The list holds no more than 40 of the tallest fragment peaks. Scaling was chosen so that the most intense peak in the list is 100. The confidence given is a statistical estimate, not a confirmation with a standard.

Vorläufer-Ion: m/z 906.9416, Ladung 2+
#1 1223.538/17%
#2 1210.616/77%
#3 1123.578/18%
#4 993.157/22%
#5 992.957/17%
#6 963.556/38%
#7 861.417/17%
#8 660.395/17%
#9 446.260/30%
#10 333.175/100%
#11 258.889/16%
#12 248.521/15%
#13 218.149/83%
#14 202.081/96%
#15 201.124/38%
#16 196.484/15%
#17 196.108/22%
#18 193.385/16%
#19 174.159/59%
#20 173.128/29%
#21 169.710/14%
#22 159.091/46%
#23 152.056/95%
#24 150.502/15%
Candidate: NSSSNLSC[+57.0215]GFVTIIDAK
Reliability: confident, 99%
PTMs: carbamidomethylation on C8; Molecular formula: C76H125N21O28S; Matched intensity: 55%; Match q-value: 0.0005; Source protein: Mediator of RNA polymerase II transcription subunit 14 (rgr-1, Q03570); Measured neutral mass: 1811.869 Da
Peak identities: 201.12 y2-NH3, 202.08 b2, 218.15 y2, 333.18 y3, 446.26 y4, 660.40 y6, 963.56 y9, 1123.58 y10, 1210.62 y11

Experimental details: Sample species: Caenorhabditis elegans. RNA pulldown study to find proteins that read 5-methylcytosine (m5C) and its oxidised derivatives (hm5C, hm5Cm, f5C) in C. elegans. Biotinylated RNA baits carrying modified cytosines in single-strand, double-strand and loop contexts were incubated with whole-worm lysates from gravid adults, with beads-only and unmodified-C baits as controls, in biological triplicate. The sample: material: whole worm lysate, RNA bait pulldown; time: gravid adult; medium: NGM plates with E. coli HB101. Peptides were produced with trypsin as the protease. The instrument used was Q Exactive. Where isotope peaks gave a fragment's charge, it was converted to its singly charged m/z.